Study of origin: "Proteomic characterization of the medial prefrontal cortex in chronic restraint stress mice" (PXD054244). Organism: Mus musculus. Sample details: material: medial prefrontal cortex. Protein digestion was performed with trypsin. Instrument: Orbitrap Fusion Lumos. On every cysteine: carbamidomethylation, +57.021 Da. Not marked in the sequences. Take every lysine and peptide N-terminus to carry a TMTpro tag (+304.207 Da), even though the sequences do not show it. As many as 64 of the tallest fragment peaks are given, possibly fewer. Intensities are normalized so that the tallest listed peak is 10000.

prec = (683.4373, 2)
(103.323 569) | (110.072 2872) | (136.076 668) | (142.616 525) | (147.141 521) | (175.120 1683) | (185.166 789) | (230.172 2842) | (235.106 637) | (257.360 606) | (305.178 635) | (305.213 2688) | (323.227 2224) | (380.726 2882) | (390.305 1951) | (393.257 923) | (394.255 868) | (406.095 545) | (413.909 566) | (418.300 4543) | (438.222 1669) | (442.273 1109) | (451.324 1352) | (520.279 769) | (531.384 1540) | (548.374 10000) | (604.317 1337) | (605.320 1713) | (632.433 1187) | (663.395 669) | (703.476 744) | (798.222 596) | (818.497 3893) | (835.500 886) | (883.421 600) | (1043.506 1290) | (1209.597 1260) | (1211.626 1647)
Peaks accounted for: 451.324 [y1], 548.374 [y2], 663.395 [y3], 418.300 [b1], 531.384 [b2], 632.433 [b3], 703.476 [b4], 818.497 [b5], 390.305 [a1], 305.213 [cleaved tag]
Proposed peptide: IITADPK (confidence 99%)
Calculated monoisotopic mass: 1364.8524 Da
Error: +5.6 ppm
Intensity explained: 46%
Bonds covered: 6 of 6
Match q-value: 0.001
Neutral mass: 1364.860 Da
Order not fixed by the main ion series: none